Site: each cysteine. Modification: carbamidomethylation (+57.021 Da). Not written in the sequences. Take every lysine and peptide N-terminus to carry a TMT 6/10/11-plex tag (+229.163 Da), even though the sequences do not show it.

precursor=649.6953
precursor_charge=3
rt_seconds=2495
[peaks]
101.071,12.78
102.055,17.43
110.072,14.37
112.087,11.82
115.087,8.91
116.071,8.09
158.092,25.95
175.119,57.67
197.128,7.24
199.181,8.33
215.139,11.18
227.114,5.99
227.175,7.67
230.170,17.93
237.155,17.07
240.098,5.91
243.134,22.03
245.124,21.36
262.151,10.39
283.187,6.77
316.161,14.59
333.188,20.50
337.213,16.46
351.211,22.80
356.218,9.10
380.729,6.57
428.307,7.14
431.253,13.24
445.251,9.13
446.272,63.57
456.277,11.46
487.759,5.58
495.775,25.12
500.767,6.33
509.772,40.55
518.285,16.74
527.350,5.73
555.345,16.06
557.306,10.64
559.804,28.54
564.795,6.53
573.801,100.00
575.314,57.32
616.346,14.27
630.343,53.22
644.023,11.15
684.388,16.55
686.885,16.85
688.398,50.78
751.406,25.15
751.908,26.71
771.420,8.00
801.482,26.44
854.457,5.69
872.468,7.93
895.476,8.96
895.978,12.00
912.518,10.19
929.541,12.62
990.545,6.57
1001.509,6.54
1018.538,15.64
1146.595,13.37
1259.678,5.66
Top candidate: SRVESTEQLIEIASR 0.99
Mods: only the fixed ones | Formula: C79[13C]4H144N23[15N]O29 | Monoisotopic mass: 1946.0636 Da | Share of listed intensity explained: 81% | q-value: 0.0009 | Measured neutral mass: 1946.064 Da
Fragment assignments: 573.801 (b8++) | 446.272 (y4) | 175.119 (y1) | 575.314 (y5) | 630.343 (b9++) | 688.398 (y6) | 509.772 (b7++) | 751.908 (b11++ isotope) | 801.482 (y7) | 158.092 (y1-NH3) | 751.406 (b11++) | 351.211 (b4++) | 243.134 (int. IE) | 245.124 (y2-NH3) | 333.188 (y3) | 230.170 (intact tag) | 102.055 (immonium E) | 237.155 (b2++) | 686.885 (b10++) | 684.388 (b4-NH3) | 555.345 (b3-NH3) | 1018.538 (b7) | 316.161 (y3-NH3) | 1146.595 (b8) | 101.071 (immonium Q) | 929.541 (y8) | 112.087 (immonium R-NH3) | 456.277 (b2-NH3) | 215.139 (int. IE-CO) | 644.023 (p-NH3+++) | 557.306 (y5-H2O) | 262.151 (y2) | 912.518 (y8-NH3) | 445.251 (b6++) | 356.218 (int. LIE) | 199.181 (int. LI-CO) | 771.420 (b5-NH3) | 872.468 (b6-NH3) | 227.175 (int. LI) | 990.545 (a7) | 1001.509 (b7-NH3) | 564.795 (b8-H2O++) | 500.767 (b7-H2O++) | 1259.678 (b9)

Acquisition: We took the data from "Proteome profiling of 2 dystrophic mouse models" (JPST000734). Sample from Mus musculus. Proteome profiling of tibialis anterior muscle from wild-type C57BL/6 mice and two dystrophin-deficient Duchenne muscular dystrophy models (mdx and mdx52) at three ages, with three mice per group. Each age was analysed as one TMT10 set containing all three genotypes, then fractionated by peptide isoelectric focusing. The digestion used trypsin. How were the spectra acquired? On Q Exactive, using HCD.